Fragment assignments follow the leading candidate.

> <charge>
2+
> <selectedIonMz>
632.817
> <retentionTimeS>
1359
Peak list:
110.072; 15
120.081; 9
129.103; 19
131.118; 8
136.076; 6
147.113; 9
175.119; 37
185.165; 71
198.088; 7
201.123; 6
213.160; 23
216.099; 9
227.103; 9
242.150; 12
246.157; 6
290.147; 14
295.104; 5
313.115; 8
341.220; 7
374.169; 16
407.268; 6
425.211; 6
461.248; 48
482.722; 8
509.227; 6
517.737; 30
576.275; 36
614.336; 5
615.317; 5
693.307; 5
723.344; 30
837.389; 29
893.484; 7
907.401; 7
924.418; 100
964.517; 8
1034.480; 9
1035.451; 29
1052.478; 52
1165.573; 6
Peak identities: y1 +R 175.119; y2 +A 246.157; y4 +SQ 461.248; y5 +D 576.275; y6 +F 723.344; y7 +N 837.389; y8 +S 924.418; y9 +Q 1052.478; y10 +L 1165.573; b2 +VL 213.160; b3 +Q 341.220; y8-NH3 907.401; y9-NH3 1035.451; y9-H2O 2+ 517.737; a2 185.165; QS-H2O internal 198.088; QS internal 216.099; LQ internal 242.150; F immonium 120.081
Matches:
* VLQSNFDSQAR: 99%
Mods: none
Formula: C53H85N17O19
Theoretical neutral mass: 1263.6208 Da
Matched intensity: 75%
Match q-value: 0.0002
Precursor neutral mass: 1263.619 Da
Order not shown by the fragments: S8-Q9

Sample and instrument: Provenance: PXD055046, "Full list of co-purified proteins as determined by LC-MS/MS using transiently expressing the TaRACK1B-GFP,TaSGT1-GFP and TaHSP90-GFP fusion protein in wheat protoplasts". The sample material stems from Triticum aestivum. Conditions of this sample: material: protoplasts; genotype: transient expression of TaSGT1-GFP; treatment: bait TaSGT1-GFP; time: 16 h after transfection; extract: immunoprecipitation eluate. The enzyme used for digestion was trypsin. The experiment used HCD for fragmentation.